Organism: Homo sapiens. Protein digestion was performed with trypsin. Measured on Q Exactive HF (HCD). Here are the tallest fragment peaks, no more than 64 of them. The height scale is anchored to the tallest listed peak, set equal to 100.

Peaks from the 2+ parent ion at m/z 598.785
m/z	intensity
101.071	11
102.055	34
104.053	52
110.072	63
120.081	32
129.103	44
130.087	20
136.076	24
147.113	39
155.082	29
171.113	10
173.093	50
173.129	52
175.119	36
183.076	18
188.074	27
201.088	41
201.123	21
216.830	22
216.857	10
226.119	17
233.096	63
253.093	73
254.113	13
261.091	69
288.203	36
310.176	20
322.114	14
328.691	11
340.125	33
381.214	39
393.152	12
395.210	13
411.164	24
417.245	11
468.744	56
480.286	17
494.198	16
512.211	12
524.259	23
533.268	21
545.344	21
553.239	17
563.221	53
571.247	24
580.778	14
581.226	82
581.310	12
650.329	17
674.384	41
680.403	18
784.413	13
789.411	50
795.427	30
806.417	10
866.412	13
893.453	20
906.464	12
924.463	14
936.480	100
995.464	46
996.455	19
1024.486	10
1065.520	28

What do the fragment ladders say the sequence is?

In neutral form, the 2+ precursor at m/z 598.785 has a mass of 1195.555 Da.

y ladder, starting at 19.018 for water plus a proton, read from the C-terminus:
y1 175.119: +156.101 = R
y2 288.203: +113.084 = L/I
y3 417.245: +129.042 = E
y4 545.344: +128.099 = K
y5 674.384: +129.040 = E
y6 789.411: +115.027 = D
y7 936.480: +147.069 = F
y8 1065.520: +129.040 = E
Interval from the last y ion to the full peptide (MH+): 131.04 = M

Sequence matched: MEFDEKELR (theoretical mass 1195.554 Da). Caveat: nothing in these steps tells L from I.

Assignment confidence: secure, 99%
Assigned peaks:
m/z 936.480: y7
m/z 261.091: b2
m/z 233.096: a2
m/z 468.744: y7++
m/z 104.053: imm. M
m/z 789.411: y6
m/z 674.384: y5
m/z 175.119: y1
m/z 288.203: y2
m/z 102.055: imm. E
m/z 120.081: imm. F
m/z 1065.520: y8
m/z 524.259: y8-H2O++
m/z 533.268: y8++
m/z 545.344: y4
m/z 395.210: y6++
m/z 417.245: y3
m/z 328.691: y5-H2O++